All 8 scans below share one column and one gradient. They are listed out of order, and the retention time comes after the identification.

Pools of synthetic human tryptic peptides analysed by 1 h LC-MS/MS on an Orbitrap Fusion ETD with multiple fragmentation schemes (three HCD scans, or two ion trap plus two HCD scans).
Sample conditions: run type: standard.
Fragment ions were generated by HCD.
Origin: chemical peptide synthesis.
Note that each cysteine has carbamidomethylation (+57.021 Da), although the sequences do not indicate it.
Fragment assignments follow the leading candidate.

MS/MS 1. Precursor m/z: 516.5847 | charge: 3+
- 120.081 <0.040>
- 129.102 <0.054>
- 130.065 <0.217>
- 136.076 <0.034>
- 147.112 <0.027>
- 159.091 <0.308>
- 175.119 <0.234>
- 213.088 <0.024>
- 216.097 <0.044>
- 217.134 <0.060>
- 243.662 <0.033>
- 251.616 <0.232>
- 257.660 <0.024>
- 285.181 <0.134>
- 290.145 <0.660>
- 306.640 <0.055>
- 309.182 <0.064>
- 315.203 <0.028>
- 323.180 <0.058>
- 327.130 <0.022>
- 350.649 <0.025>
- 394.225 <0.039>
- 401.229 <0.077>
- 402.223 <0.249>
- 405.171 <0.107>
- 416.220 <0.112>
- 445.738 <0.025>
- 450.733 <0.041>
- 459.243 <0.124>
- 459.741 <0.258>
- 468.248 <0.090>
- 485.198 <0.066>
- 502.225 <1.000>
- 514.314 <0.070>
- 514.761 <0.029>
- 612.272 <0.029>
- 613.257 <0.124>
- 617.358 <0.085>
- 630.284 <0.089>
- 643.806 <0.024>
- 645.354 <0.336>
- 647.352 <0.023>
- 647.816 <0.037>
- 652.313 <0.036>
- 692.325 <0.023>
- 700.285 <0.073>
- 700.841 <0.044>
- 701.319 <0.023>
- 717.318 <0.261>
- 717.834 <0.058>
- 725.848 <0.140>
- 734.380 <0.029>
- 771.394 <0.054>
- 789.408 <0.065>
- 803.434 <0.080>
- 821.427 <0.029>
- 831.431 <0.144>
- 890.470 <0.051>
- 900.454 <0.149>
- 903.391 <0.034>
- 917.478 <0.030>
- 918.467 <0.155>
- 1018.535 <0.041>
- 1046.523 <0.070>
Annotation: 175.12 (y1+ +R); 290.15 (y2+ +D); 405.17 (y3+ +D); 502.23 (y4+ +P); 251.62 (y4++); 630.28 (y5+ +Q); 717.32 (y6+ +S); 903.39 (y7+ +W); 652.31 (y10++ +RLM); 725.85 (y11++ +F); 401.23 (b3+ +PFR); 514.31 (b4+ +L); 257.66 (b4++); 645.35 (b5+ +M); 323.18 (b5++); 831.43 (b6+ +W); 416.22 (b6++); 918.47 (b7+ +S); 1046.52 (b8+ +Q); 485.20 (y4-NH3+); 612.27 (y5-H2O+); 613.26 (y5-NH3+); 306.64 (y5-H2O++); 700.29 (y6-NH3+); 350.65 (y6-NH3++); 643.81 (y10-NH3++); 900.45 (b7-H2O+); 450.73 (b7-H2O++); 514.76 (b8-H2O++); 217.13 (a2+); 617.36 (a5+); 803.43 (a6+); 890.47 (a7+); 1018.54 (a8+); 213.09 (PD internal); 216.10 (SQ internal); 120.08 (immonium F); 159.09 (immonium W)
Call: PFRLMWSQPDDR
Estimated confidence: 99%
Competing matches: none close
tR = 39.2 min

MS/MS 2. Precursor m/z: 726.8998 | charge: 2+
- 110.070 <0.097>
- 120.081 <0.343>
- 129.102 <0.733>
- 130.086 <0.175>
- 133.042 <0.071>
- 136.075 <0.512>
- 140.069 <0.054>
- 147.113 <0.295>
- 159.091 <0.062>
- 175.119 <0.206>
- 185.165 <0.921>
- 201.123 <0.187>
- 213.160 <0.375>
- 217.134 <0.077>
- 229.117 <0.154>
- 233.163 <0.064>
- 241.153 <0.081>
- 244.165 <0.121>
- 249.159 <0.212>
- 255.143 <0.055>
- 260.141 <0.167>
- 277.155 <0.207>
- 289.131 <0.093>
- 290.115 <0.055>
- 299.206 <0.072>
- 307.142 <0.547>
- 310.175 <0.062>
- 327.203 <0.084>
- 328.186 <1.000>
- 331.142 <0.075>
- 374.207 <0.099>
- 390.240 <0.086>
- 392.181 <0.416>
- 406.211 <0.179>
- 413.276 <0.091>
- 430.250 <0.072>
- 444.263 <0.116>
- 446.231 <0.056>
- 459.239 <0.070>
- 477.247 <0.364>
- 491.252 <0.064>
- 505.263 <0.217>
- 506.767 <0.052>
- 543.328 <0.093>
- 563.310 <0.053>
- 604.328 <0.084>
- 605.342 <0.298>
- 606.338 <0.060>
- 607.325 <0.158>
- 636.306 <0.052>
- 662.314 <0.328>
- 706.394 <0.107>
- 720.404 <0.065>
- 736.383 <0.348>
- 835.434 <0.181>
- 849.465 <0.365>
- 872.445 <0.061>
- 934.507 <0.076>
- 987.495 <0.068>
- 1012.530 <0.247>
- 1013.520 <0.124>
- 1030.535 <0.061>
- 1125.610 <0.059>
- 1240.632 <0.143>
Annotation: 147.11 (y1+ +K); 307.14 (y2+ +C); 406.21 (y3+ +V); 477.25 (y4+ +A); 605.34 (y5+ +K); 736.38 (y6+ +M); 849.47 (y7+ +L); 1012.53 (y8+ +Y); 506.77 (y8++); 1125.61 (y9+ +L); 563.31 (y9++); 1240.63 (y10+ +D); 213.16 (b2+ +LV); 328.19 (b3+ +D); 604.33 (b5+ +LY); 129.10 (y1-H2O+); 130.09 (y1-NH3+); 289.13 (y2-H2O+); 290.12 (y2-NH3+); 459.24 (y4-H2O+); 310.18 (b3-H2O+); 185.17 (a2+); 201.12 (DL-CO internal); 229.12 (DL internal); 249.16 (LY-CO internal); 260.14 (MK internal); 277.16 (LY internal); 299.21 (KAV internal); 331.14 (AVC internal); 390.24 (LYL internal); 392.18 (DLY internal); 430.25 (MKAV internal); 444.26 (LMKA internal); 491.25 (VDLY internal); 505.26 (DLYL internal); 133.04 (immonium C(cam)); 136.08 (immonium Y)
Call: LVDLYLMKAVCK
Estimated confidence: 99%
Competing matches: none close
tR = 42.5 min

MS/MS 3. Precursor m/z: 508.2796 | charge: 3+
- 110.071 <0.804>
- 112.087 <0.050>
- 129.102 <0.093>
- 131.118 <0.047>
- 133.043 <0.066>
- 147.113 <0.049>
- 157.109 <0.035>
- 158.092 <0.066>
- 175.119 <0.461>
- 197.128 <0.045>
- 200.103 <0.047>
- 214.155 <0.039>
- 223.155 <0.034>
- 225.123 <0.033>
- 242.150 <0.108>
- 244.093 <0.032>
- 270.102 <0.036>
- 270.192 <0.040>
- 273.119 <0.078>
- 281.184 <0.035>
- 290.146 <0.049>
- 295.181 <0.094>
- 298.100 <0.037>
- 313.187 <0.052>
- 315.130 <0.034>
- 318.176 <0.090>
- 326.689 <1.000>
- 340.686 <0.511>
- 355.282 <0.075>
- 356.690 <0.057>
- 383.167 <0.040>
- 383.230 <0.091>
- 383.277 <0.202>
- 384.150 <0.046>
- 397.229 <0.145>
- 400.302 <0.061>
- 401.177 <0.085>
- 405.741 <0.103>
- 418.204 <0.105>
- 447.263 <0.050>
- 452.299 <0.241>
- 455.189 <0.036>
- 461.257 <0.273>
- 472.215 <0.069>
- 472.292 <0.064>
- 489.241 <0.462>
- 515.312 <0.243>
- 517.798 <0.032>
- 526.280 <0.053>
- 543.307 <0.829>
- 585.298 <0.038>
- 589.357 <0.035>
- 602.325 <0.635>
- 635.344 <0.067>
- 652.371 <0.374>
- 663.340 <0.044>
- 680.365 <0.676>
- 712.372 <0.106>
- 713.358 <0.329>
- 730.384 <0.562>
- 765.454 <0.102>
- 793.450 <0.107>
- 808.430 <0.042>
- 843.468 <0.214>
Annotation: 175.12 (y1+ +R); 290.15 (y2+ +D); 418.20 (y3+ +Q); 489.24 (y4+ +A); 602.33 (y5+ +L); 730.38 (y6+ +Q); 843.47 (y7+ +L); 270.19 (b2+ +RL); 383.28 (b3+ +L); 543.31 (b4+ +C); 680.37 (b5+ +H); 340.69 (b5++); 793.45 (b6+ +L); 397.23 (b6++); 461.26 (b7++ +Q); 517.80 (b8++ +L); 157.11 (y1-H2O+); 158.09 (y1-NH3+); 273.12 (y2-NH3+); 401.18 (y3-NH3+); 472.22 (y4-NH3+); 585.30 (y5-NH3+); 712.37 (y6-H2O+); 713.36 (y6-NH3+); 356.69 (y6-H2O++); 526.28 (b4-NH3+); 663.34 (b5-NH3+); 355.28 (a3+); 515.31 (a4+); 652.37 (a5+); 765.45 (a6+); 200.10 (AQ internal); 214.16 (LQ-CO internal); 242.15 (LQ internal); 244.09 (QD internal); 313.19 (QLA internal); 315.13 (AQD internal); 110.07 (immonium H); 112.09 (immonium R-NH3); 133.04 (immonium C(cam))
Call: RLLCHLQLAQDR
Estimated confidence: 99%
Competing matches: none close
tR = 26.2 min

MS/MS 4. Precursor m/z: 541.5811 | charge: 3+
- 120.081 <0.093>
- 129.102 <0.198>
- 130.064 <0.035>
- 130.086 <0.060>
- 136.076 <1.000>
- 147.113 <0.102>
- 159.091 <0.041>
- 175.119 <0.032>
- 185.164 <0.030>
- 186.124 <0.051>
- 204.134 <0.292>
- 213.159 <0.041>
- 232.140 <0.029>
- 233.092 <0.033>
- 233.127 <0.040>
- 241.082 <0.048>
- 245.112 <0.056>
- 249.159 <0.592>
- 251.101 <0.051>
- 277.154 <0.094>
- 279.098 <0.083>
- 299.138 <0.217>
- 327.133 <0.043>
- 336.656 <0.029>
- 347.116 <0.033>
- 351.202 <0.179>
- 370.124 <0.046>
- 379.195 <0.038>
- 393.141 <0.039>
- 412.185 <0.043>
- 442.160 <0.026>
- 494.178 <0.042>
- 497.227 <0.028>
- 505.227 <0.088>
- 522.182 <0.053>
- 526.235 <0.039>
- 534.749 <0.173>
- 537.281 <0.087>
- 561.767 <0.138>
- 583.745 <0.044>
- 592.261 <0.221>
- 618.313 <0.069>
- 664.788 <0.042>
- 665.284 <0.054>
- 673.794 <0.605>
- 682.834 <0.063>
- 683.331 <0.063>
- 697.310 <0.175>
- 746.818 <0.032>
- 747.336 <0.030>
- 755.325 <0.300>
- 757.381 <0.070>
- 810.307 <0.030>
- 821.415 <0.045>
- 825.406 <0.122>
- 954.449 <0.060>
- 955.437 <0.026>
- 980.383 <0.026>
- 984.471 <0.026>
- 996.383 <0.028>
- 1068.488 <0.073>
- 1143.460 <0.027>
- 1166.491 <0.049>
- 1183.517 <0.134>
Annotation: 147.11 (y1+ +K); 204.13 (y2+ +G); 351.20 (y3+ +F); 537.28 (y4+ +W); 697.31 (y5+ +C); 825.41 (y6+ +K); 954.45 (y7+ +E); 1068.49 (y8+ +N); 534.75 (y8++); 1183.52 (y9+ +D); 592.26 (y9++); 673.79 (y10++ +Y); 755.33 (y11++ +Y); 277.15 (b2+ +LY); 129.10 (y1-H2O+); 130.09 (y1-NH3+); 186.12 (y2-H2O+); 526.24 (y8-NH3++); 1166.49 (y9-NH3+); 583.75 (y9-NH3++); 664.79 (y10-H2O++); 665.28 (y10-NH3++); 746.82 (y11-NH3++); 249.16 (a2+); 251.10 (YD-CO internal); 279.10 (YD internal); 299.14 (YY-CO internal); 327.13 (YY internal); 347.12 (CW internal); 393.14 (YDN internal); 442.16 (YYD internal); 522.18 (YDNE internal); 120.08 (immonium F); 136.08 (immonium Y); 159.09 (immonium W)
Call: LYYDNEKCWFGK
Estimated confidence: 99%
Competing matches: none close
tR = 35.3 min

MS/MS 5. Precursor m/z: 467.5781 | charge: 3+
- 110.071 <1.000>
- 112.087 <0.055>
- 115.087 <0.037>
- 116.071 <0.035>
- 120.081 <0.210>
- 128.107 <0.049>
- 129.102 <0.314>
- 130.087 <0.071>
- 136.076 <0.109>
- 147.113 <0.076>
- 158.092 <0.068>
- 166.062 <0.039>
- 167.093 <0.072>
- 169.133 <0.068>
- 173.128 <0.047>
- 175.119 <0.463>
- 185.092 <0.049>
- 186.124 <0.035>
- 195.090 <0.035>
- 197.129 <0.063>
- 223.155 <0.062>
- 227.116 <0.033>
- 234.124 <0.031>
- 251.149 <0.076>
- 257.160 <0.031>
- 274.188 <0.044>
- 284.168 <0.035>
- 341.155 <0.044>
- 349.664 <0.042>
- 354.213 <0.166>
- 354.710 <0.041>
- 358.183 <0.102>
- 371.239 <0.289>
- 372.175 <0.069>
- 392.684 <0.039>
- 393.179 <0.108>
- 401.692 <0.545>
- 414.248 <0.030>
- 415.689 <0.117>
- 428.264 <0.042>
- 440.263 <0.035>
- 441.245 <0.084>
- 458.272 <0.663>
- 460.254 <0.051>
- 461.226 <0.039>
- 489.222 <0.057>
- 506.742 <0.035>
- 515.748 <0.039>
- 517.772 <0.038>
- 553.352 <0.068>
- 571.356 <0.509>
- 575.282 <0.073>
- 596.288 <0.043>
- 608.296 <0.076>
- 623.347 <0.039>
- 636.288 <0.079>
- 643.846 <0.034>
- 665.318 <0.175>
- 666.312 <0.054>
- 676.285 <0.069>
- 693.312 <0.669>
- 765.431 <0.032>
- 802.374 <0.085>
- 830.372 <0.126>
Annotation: 175.12 (y1+ +R); 274.19 (y2+ +V); 371.24 (y3+ +P); 186.12 (y3++); 458.27 (y4+ +S); 571.36 (y5+ +L); 354.71 (y6++ +H); 765.43 (y7+ +G); 643.85 (y11++); 358.18 (b3+ +NSR); 489.22 (b4+ +M); 636.29 (b5+ +F); 693.31 (b6+ +G); 830.37 (b7+ +H); 415.69 (b7++); 515.75 (b9++ +LS); 158.09 (y1-NH3+); 257.16 (y2-NH3+); 354.21 (y3-NH3+); 440.26 (y4-H2O+); 441.25 (y4-NH3+); 341.16 (b3-NH3+); 676.29 (b6-NH3+); 506.74 (b9-H2O++); 461.23 (a4+); 608.30 (a5+); 665.32 (a6+); 802.37 (a7+); 169.13 (PV-CO internal); 185.09 (SP internal); 197.13 (PV internal); 223.16 (HL-CO internal); 251.15 (HL internal); 110.07 (immonium H); 112.09 (immonium R-NH3); 120.08 (immonium F)
Call: NSRMFGHLSPVR
Estimated confidence: 99%
Competing matches: none close
tR = 24.9 min

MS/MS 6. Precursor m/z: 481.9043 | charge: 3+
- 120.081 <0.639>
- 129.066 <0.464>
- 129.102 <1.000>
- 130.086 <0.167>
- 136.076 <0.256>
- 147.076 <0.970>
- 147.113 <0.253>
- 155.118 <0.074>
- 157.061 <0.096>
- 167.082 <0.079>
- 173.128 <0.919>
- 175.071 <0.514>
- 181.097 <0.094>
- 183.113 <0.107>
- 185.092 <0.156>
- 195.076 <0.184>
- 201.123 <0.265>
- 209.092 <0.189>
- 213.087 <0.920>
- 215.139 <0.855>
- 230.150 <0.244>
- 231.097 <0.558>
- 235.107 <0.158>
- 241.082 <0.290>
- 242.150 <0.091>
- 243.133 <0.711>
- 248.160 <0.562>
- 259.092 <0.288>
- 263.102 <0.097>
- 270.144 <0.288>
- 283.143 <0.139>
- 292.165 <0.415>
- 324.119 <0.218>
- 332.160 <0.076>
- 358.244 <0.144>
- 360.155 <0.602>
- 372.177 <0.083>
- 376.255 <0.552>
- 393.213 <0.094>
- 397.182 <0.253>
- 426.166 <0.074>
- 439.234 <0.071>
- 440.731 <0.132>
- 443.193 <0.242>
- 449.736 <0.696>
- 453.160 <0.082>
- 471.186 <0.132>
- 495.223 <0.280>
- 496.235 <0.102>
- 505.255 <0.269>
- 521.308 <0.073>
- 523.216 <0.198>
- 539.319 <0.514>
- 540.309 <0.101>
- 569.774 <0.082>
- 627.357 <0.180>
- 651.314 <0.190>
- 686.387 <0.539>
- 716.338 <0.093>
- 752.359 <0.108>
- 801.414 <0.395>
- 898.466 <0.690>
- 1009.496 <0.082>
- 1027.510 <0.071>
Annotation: 147.11 (y1+ +K); 248.16 (y2+ +T); 376.26 (y3+ +K); 539.32 (y4+ +Y); 686.39 (y5+ +F); 801.41 (y6+ +D); 898.47 (y7+ +P); 449.74 (y7++); 1027.51 (y8+ +E); 175.07 (b2+ +SS); 129.10 (y1-H2O+); 130.09 (y1-NH3+); 230.15 (y2-H2O+); 358.24 (y3-H2O+); 521.31 (y4-H2O+); 440.73 (y7-H2O++); 1009.50 (y8-H2O+); 505.26 (y8-H2O++); 569.77 (y9-H2O++); 157.06 (b2-H2O+); 270.14 (b3-H2O+); 147.08 (a2+); 173.13 (SL-CO internal); 183.11 (SL-H2O internal); 185.09 (PD-CO internal); 201.12 (SL internal); 213.09 (PD internal); 215.14 (LE-CO internal); 231.10 (EE-CO internal); 235.11 (DF-CO internal); 241.08 (EE-H2O internal); 243.13 (LE internal); 259.09 (EE internal); 263.10 (DF internal); 292.17 (YK internal); 360.16 (PDF internal); 372.18 (LEE internal); 393.21 (YKT internal); 426.17 (DFY internal); 439.23 (FYK internal); 523.22 (PDFY internal); 651.31 (PDFYK internal); 752.36 (PDFYKT internal); 120.08 (immonium F); 136.08 (immonium Y)
Call: SSLEEPDFYKTK
Estimated confidence: 99%
Competing matches: none close
tR = 28.6 min

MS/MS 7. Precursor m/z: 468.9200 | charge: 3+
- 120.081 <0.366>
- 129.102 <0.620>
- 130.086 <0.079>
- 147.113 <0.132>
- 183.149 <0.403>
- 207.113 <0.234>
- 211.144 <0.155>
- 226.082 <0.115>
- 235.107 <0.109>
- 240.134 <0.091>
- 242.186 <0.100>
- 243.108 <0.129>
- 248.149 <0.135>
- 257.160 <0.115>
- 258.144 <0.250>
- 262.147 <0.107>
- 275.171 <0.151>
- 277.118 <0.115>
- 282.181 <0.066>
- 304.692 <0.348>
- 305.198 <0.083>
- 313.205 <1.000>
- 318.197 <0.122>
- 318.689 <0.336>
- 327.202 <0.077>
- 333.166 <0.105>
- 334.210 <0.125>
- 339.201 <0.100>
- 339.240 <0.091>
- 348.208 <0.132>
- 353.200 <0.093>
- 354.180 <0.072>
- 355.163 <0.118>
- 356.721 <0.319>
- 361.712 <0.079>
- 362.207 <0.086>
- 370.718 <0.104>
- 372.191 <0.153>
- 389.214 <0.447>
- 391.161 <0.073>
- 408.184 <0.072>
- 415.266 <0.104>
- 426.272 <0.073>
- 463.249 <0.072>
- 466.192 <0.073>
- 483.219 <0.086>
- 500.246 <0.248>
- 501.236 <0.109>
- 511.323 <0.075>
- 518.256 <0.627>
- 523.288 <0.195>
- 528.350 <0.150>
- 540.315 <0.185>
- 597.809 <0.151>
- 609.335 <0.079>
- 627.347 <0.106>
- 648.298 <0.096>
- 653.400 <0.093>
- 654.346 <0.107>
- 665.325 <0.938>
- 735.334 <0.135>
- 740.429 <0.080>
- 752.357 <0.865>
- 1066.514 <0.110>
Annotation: 147.11 (y1+ +K); 275.17 (y2+ +Q); 389.21 (y3+ +N); 518.26 (y4+ +E); 665.33 (y5+ +F); 333.17 (y5++); 752.36 (y6+ +S); 1066.51 (y9+ +SNL); 597.81 (y10++ +K); 654.35 (y11++ +L); 211.14 (b2+ +PL); 339.24 (b3+ +K); 426.27 (b4+ +S); 540.32 (b5+ +N); 653.40 (b6+ +L); 327.20 (b6++); 740.43 (b7+ +S); 370.72 (b7++); 129.10 (y1-H2O+); 130.09 (y1-NH3+); 257.16 (y2-H2O+); 258.14 (y2-NH3+); 372.19 (y3-NH3+); 500.25 (y4-H2O+); 648.30 (y5-NH3+); 735.33 (y6-NH3+); 523.29 (b5-NH3+); 262.15 (b5-NH3++); 318.20 (b6-H2O++); 318.69 (b6-NH3++); 361.71 (b7-H2O++); 362.21 (b7-NH3++); 183.15 (a2+); 463.25 (precursor-NH3+++); 207.11 (SF-CO internal); 235.11 (SF internal); 242.19 (LK internal); 243.11 (NQ internal); 277.12 (FE internal); 391.16 (FEN internal); 120.08 (immonium F)
Call: PLKSNLSFENQK
Estimated confidence: 99%
Competing matches: none close
tR = 24.2 min

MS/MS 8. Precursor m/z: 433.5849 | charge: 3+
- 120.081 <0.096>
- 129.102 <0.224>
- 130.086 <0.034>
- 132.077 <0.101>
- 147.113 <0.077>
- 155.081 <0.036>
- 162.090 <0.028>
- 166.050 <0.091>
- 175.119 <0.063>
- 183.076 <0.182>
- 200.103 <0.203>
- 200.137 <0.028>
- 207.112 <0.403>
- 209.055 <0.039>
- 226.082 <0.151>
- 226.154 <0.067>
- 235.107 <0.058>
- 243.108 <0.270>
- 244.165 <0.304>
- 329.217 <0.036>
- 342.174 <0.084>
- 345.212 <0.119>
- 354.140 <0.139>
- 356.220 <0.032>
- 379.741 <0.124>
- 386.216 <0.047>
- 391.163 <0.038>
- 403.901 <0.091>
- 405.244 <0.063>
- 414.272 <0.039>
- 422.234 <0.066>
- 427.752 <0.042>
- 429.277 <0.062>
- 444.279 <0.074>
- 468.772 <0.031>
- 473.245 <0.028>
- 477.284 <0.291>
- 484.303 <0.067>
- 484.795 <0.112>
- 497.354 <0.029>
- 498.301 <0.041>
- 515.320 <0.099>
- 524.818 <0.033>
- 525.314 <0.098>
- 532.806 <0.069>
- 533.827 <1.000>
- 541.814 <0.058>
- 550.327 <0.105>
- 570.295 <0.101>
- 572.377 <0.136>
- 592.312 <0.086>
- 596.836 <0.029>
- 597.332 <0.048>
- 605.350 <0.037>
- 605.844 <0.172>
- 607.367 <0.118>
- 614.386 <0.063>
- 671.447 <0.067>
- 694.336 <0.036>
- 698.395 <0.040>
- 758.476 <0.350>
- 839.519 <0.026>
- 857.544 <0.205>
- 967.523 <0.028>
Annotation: 147.11 (y1+ +K); 244.17 (y2+ +P); 345.21 (y3+ +T); 444.28 (y4+ +V); 572.38 (y5+ +K); 671.45 (y6+ +V); 758.48 (y7+ +S); 379.74 (y7++); 857.54 (y8+ +V); 429.28 (y8++); 550.33 (y10++ +NQ); 200.10 (b2+ +AQ); 129.10 (y1-H2O+); 130.09 (y1-NH3+); 226.15 (y2-H2O+); 484.30 (y9-H2O++); 484.80 (y9-NH3++); 541.81 (y10-NH3++); 605.35 (y11-H2O++); 605.84 (y11-NH3++); 183.08 (b2-NH3+); 329.22 (KVT internal); 342.17 (NQV internal); 414.27 (VSVK internal)
Call: AQNQVSVKVTPK
Estimated confidence: 99%
Competing matches: none close
tR = 18.4 min